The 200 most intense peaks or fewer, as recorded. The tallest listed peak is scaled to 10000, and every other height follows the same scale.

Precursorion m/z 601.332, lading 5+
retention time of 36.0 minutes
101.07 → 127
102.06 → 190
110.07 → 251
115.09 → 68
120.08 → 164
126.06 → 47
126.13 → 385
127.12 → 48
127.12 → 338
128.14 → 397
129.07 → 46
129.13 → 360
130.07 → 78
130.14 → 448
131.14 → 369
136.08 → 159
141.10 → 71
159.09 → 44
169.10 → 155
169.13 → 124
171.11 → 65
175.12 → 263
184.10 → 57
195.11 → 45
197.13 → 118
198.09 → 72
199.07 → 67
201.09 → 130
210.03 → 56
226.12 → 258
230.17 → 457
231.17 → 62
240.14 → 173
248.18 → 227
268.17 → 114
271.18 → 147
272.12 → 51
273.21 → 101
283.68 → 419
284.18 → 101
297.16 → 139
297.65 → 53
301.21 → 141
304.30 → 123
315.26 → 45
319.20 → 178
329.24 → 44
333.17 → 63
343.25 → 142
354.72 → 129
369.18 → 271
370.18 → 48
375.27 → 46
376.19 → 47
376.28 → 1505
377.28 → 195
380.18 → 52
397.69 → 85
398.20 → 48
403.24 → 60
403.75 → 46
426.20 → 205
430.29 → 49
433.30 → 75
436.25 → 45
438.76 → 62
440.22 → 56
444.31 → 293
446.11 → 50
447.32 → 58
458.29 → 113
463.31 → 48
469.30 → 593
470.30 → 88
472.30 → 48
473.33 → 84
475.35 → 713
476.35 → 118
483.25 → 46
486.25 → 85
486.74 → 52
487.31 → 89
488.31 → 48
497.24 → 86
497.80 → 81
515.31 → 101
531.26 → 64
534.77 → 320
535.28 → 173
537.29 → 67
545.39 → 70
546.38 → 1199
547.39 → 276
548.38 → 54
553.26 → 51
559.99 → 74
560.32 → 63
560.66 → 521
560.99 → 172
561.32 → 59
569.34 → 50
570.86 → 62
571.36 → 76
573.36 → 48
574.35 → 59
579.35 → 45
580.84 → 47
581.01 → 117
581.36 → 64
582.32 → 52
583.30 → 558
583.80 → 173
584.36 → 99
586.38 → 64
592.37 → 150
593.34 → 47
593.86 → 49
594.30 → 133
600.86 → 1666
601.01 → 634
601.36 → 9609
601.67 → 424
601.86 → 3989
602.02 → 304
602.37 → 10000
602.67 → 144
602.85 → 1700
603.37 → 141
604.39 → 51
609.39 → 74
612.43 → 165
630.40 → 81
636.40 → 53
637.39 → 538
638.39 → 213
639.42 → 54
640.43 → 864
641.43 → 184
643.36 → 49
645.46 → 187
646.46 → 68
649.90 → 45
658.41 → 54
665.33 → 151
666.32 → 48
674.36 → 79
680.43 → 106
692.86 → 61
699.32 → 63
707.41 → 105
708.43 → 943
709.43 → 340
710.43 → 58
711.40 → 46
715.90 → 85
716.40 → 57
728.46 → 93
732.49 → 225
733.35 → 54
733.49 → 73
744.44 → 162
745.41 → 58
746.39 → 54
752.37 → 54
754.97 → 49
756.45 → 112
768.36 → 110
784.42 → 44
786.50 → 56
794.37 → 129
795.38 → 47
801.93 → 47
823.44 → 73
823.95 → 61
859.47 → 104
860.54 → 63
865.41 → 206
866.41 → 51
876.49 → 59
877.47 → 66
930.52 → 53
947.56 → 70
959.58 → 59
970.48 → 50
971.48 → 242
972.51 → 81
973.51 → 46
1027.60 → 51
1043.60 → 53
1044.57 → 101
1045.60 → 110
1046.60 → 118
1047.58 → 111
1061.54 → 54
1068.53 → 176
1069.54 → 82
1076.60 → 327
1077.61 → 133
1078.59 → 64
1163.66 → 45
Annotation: y1 at 376.28, y3 at 546.38, b6 at 708.43, y2 at 475.35, b3 at 469.30, b5 at 637.39, whole tag at 230.17, reporter ion at 130.14, reporter ion at 128.14, reporter ion at 126.13, reporter ion at 131.14, reporter ion at 129.13, b6+i at 709.43, reporter ion at 127.12, b10 at 1076.60, y3+i at 547.39, internal PAAE at 369.18, y5 at 732.49, b5+i at 638.39, internal AEPQ at 426.20, y1+i at 377.28, imm. E at 102.06, y4 at 645.46, internal APA at 240.14, b1 at 301.21, internal PQA at 297.16, b10+i at 1077.61, imm. Q at 101.07, y2+i at 476.35, internal APV at 268.17, a6 at 680.43, a1 at 273.21, b3+i at 470.30, internal PQAEA at 497.24, y12^2 at 715.90, a5 at 609.39, y5+i at 733.49, b9 at 947.56, y4+i at 646.46, y6 at 860.54, whole tag+i at 231.17, b6+2i at 710.43, y12^2+i at 716.40, y9^2 at 582.32, internal AAE at 272.12, internal PAAE+i at 370.18, y9 at 1163.66
Proposed sequence: [TMT6plex]-APAPAAPAAEPQAEAPVASSEQSVAVK[TMT6plex]
Confidence in the match: very strong, 99%
Molecular formula: C126[13C]8H218N32[15N]2O43
Bonds covered: 14 of 26
Taxon: Rattus norvegicus
Stretches of unproven order: P2-A3, P4-A5, P7-A9, P11-A15, P16-A18, S19-E21

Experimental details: The sample under study is from Rattus norvegicus. Digestion was done with trypsin. Tandem mass spectra were obtained on Q Exactive HF by means of HCD fragmentation.